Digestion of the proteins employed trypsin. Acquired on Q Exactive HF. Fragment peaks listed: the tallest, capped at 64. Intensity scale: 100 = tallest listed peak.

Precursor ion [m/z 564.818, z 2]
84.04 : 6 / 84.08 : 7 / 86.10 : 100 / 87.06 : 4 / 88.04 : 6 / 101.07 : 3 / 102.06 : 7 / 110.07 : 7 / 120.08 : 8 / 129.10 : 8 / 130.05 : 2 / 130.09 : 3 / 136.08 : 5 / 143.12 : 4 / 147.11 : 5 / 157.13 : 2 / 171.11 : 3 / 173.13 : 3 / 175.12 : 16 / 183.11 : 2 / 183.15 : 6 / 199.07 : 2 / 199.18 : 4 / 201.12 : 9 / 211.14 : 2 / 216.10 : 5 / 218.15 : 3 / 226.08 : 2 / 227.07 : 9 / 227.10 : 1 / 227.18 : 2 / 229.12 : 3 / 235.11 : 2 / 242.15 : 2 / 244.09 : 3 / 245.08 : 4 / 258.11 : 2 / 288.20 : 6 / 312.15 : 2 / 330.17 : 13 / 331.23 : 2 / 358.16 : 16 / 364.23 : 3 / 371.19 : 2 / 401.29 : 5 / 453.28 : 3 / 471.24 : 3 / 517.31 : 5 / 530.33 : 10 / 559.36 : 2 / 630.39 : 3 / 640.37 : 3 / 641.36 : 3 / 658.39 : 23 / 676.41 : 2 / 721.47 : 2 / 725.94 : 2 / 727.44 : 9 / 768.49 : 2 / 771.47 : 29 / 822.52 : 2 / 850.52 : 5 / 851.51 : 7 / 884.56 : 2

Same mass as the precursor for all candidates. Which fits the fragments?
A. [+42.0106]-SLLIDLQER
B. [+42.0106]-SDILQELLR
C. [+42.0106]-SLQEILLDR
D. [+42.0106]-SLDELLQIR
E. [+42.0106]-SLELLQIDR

Choose B, [+42.0106]-SDILQELLR. b and y ions matched to peaks: 2 for A, 11 for B, 3 for C, 5 for D and 2 for E.

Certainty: near certain, 99%
Annotated peaks: 84.04 [imm. E-H2O], 86.10 [imm. L/I], 88.04 [imm. D], 101.07 [imm. Q], 102.06 [a1], 130.05 [b1], 175.12 [y1], 201.12 [internal-DI-CO], 227.07 [b2-H2O], 229.12 [internal-DI], 242.15 [internal-LQ], 245.08 [b2], 258.11 [internal-QE], 288.20 [y2], 330.17 [a3], 358.16 [b3], 371.19 [internal-LQE], 401.29 [y3], 471.24 [b4], 530.33 [y4], 640.37 [y5-H2O], 641.36 [y5-NH3], 658.39 [y5], 771.47 [y6], 884.56 [y7]
Looks chimeric with: LLRPLGAELPLQTLR, charge 3, m/z 564.02; its peaks: 227.18 [b2], 517.31 [y4], 630.39 [y5], 721.47 [b7], 727.44 [y6], 850.52 [b8]